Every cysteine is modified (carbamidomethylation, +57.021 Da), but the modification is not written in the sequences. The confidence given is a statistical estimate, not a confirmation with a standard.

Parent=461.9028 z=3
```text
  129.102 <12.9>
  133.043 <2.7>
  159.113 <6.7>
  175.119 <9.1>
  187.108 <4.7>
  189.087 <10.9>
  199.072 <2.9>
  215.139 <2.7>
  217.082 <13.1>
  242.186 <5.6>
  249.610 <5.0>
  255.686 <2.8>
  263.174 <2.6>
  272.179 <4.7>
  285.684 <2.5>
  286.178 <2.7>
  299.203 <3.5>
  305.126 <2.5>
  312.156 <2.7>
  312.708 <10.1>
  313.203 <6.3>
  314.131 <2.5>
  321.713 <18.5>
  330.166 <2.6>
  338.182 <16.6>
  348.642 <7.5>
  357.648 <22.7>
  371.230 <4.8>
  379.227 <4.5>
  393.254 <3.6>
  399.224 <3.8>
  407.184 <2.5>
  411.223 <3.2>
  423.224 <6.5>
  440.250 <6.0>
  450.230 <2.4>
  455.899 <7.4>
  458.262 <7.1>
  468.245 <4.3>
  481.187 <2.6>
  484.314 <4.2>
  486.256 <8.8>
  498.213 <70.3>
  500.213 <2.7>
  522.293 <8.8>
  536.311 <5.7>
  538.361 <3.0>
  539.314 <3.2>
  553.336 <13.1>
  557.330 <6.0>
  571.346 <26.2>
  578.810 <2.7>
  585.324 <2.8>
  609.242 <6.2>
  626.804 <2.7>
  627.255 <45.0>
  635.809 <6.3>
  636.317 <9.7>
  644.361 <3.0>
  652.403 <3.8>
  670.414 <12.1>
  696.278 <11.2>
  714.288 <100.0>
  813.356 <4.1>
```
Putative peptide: LKELSVSECYR (0.99)
Modifications: only the fixed ones; Elemental formula: C59H98N16O20S; Theoretical neutral mass: 1382.6864 Da; Precursor error: +0.1 ppm; Matched intensity: 75%; Cleavages seen: 10 of 10; Precursor neutral mass: 1382.687 Da; Order taken from the database: none
Interpreted peaks: 175.12 -> y1, 338.18 -> y2, 498.21 -> y3, 249.61 -> y3(2+), 627.26 -> y4, 314.13 -> y4(2+), 714.29 -> y5, 357.65 -> y5(2+), 813.36 -> y6, 407.18 -> y6(2+), 635.81 -> y10(2+), 242.19 -> b2, 371.23 -> b3, 484.31 -> b4, 571.35 -> b5, 286.18 -> b5(2+), 670.41 -> b6, 379.23 -> b7(2+), 481.19 -> y3-17, 609.24 -> y4-18, 305.13 -> y4-18(2+), 696.28 -> y5-18, 348.64 -> y5-18(2+), 626.80 -> y10-18(2+), 553.34 -> b5-18, 652.40 -> b6-18, 455.90 -> precursor-18(3+), 159.11 -> internal-SV-28, 187.11 -> internal-SV, 189.09 -> internal-SE-28, 199.07 -> internal-SE-18, 217.08 -> internal-SE, 312.16 -> internal-ELS-18, 330.17 -> internal-ELS, 458.26 -> internal-KELS, 133.04 -> Imm-C(cam)

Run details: Sample conditions: run type: standard. Fragmentation mode: HCD. No biological sample was used; the peptides were synthesised.